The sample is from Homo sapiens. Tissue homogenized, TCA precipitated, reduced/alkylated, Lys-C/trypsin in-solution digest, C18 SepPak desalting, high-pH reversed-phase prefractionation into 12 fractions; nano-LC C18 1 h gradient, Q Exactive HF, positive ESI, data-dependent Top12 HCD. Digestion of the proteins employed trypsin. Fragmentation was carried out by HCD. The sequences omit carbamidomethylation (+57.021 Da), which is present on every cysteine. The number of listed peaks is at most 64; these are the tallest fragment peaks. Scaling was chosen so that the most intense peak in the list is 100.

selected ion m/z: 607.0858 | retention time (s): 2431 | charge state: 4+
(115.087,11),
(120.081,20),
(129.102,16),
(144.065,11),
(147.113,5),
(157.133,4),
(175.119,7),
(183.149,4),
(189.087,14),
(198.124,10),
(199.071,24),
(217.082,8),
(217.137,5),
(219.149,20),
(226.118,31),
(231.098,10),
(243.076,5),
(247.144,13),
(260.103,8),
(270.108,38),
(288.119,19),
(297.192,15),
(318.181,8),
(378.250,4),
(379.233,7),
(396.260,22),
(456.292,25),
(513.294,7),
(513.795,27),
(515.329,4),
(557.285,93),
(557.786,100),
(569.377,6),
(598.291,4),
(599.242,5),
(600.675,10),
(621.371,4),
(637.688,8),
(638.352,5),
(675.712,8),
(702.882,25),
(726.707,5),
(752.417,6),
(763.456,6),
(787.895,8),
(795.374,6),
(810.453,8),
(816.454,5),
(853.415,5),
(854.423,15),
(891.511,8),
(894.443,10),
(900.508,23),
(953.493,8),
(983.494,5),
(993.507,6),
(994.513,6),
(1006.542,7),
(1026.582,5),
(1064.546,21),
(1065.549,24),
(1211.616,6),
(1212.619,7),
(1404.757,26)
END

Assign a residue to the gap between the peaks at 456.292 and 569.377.
Taking the difference yields 113.085, in agreement with leucine or isoleucine (L/I), residue mass 113.084.

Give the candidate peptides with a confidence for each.
DTAIPQPAKVPTTVDQGHIPLAR
Certainty: 99%

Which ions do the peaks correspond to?
175.12: y1
189.09: a2
199.07: b2-H2O
217.08: b2
270.11: b3-H2O
288.12: b3
297.19: internal PAK
396.26: internal PAKV
456.29: y4
569.38: y5
600.68: y17³⁺
621.37: internal PQPAKV
675.71: y19³⁺
702.88: y13²⁺
752.42: y14²⁺
763.46: y7
891.51: y8
900.51: y17²⁺
1006.54: y9
1404.76: y13

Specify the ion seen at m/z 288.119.
Ion: b3. m/z: 288.119. Corresponds to the first 3 residues (DTA), charge 1+.

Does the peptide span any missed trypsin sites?
The chain stayed uncut after K9, which makes 1.

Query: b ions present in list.
b2 and b3.

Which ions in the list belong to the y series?
y1, y4, y5, y7, y8, y9, y13, y14, y17 and y19.